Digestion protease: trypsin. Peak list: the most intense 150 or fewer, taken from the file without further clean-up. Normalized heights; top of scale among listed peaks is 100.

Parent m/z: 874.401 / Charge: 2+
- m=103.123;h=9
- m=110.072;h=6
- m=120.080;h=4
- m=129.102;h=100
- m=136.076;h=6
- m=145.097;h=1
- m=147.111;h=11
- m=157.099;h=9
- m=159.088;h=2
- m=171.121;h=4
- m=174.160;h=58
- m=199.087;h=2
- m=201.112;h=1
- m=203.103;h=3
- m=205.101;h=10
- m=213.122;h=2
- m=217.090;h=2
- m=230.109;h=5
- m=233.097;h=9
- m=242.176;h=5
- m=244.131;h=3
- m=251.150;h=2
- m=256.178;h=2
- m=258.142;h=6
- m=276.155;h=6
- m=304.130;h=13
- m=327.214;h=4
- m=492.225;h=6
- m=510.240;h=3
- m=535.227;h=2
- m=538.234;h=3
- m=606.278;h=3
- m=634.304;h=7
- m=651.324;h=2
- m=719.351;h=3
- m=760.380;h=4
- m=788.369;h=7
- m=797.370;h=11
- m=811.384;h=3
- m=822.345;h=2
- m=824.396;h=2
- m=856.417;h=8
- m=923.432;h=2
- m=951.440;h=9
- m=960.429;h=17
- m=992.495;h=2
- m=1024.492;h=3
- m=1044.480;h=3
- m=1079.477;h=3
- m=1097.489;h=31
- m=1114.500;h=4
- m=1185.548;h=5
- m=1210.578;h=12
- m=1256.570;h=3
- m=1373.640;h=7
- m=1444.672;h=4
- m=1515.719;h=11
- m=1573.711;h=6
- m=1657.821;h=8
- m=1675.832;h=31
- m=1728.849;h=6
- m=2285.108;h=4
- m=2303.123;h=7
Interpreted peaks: 147.11: y1 +K | 276.16: y2 +E | 492.23: y4 +SE | 634.30: y6 +AA | 797.37: y7 +Y | 960.43: y8 +Y | 1097.49: y9 +H | 1210.58: y10 +L | 1373.64: y11 +Y | 1444.67: y12 +A | 1515.72: y13 +A | 233.10: b2 +TM | 304.13: b3 +A | 538.23: b5 +AY | 651.32: b6 +L | 788.37: b7 +H | 951.44: b8 +Y | 1114.50: b9 +Y | 1185.55: b10 +A | 1256.57: b11 +A | 129.10: y1-H2O | 258.14: y2-H2O | 1079.48: y9-H2O | 205.10: a2 | 510.24: a5 | 760.38: a7 | 535.23: HYYA internal | 110.07: imm(H) | 136.08: imm(Y)
Ranking:
#1 TMAAYLHYYAASEEK, 0.99
PTMs: none; Elemental formula: C79H114N18O25S; Intensity explained: 60%; Backbone bonds with an ion: 12 of 14; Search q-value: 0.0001; Neutral mass: 1746.787 Da; Order taken from the database: T1-M2, S12-E13